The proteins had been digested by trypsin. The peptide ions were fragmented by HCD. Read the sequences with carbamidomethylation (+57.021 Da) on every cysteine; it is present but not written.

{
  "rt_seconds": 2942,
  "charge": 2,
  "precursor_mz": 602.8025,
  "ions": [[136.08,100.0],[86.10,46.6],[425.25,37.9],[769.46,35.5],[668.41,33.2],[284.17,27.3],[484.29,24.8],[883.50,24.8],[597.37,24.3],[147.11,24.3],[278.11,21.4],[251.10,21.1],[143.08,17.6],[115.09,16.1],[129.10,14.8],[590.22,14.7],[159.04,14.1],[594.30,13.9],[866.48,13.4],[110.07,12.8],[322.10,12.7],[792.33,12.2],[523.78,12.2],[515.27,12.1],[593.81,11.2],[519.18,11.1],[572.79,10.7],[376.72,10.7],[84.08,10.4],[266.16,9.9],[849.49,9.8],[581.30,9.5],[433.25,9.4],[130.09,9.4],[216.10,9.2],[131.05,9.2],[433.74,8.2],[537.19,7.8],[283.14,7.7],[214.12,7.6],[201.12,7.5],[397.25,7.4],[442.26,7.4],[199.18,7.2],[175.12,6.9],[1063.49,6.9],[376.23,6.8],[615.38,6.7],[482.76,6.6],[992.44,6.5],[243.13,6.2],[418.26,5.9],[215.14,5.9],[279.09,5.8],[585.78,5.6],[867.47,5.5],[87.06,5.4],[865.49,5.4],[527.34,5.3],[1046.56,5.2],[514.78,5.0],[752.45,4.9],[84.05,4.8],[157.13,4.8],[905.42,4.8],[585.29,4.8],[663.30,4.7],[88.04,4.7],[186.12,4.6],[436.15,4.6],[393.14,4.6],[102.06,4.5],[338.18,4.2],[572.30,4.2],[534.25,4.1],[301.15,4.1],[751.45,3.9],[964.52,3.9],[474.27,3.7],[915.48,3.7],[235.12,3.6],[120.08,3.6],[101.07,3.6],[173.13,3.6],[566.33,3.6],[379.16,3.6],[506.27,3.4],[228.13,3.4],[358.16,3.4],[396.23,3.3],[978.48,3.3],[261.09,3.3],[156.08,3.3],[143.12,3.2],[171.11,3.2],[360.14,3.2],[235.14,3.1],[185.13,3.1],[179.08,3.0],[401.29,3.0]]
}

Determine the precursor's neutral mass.
With 1.00728 as the proton mass, (m/z − 1.00728) × 2 = 1203.590 Da.

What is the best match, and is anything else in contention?
(+43.01)-DYNTALSLHK, 0.99

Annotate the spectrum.
immonium Y at 136.08 | immonium L/I at 86.10 | y(7) at 769.46 | y(6) at 668.41 | y(2) at 284.17 | y(4) at 484.29 | y(8) at 883.50 | y(5) at 597.37 | y(1) at 147.11 | int. YN at 278.11 | y(1)-H2O at 129.10 | b(5)-H2O at 590.22 | b(1) at 159.04 | y(8)-NH3 at 866.48 | immonium H at 110.07 | b(2) at 322.10 | y(9)++ at 523.78 | y(9)-NH3++ at 515.27 | b(4)-H2O at 519.18 | immonium K-NH3 at 84.08 | y(2)-H2O at 266.16 | y(8)-H2O++ at 433.25 | y(1)-NH3 at 130.09 | int. NT at 216.10 | a(1) at 131.05 | y(8)-NH3++ at 433.74 | b(4) at 537.19 | int. LS at 201.12 | y(3) at 397.25 | y(8)++ at 442.26 | y(7)-H2O++ at 376.23 | immonium N at 87.06 | y(8)-H2O at 865.49 | y(9) at 1046.56 | y(9)-H2O++ at 514.78 | int. AL-CO at 157.13 | immonium D at 88.04 | b(3) at 436.15 | int. SLH at 338.18 | y(7)-H2O at 751.45 | int. LS-CO at 173.13 | int. YNT at 379.16 | int. AL at 185.13

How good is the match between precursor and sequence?
Calc. m/z 602.8015, error +1.7 ppm.